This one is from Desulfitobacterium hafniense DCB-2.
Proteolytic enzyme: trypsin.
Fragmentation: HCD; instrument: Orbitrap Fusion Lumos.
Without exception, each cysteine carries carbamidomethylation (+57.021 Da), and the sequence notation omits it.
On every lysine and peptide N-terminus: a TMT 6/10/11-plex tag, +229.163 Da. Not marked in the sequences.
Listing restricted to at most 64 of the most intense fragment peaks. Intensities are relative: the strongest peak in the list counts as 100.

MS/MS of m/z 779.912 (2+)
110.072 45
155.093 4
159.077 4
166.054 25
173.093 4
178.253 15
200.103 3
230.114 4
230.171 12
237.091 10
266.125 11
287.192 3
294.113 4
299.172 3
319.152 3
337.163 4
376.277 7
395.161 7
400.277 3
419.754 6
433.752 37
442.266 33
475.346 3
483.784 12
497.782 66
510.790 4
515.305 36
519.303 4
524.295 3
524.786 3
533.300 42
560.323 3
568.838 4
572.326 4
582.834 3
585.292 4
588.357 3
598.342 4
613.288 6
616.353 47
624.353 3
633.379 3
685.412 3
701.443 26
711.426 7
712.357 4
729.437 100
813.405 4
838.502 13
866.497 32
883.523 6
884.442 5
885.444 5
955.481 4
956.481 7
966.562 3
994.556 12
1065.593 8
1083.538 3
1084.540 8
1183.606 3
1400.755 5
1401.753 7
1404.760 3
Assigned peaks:
  110.072 imm H
  159.077 internal TG
  166.054 y1
  173.093 y2-CH4SO
  200.103 internal QA
  230.114 y3-CH4SO
  230.171 whole tag
  237.091 y2
  266.125 internal HQ
  287.192 b1
  294.113 y3
  299.172 internal QAV
  337.163 internal HQA
  395.161 y4
  400.277 b2
  433.752 b6^2+
  497.782 b7^2+
  515.305 b3
  524.295 b8-H2O^2+
  524.786 b8-NH3^2+
  533.300 b8^2+
  582.834 b9^2+
  588.357 a4
  598.342 b4-H2O
  616.353 b4
  624.353 b10-H2O^2+
  701.443 a5
  711.426 b5-H2O
  729.437 b5
  838.502 a6
  866.497 b6
  966.562 a7
  994.556 b7
  1065.593 b8
Putative peptide: GLDTLHQAVTGAM[Oxidation] (0.99)
Theoretical neutral mass: 1557.8024 Da; Intensity explained: 77%; Bond coverage: 12 of 12; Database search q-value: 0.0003; Source protein: Ferredoxin (Dhaf_3879, B8FSA7); Taxon: Desulfitobacterium hafniense; Precursor neutral mass: 1557.809 Da; Stretches of unproven order: none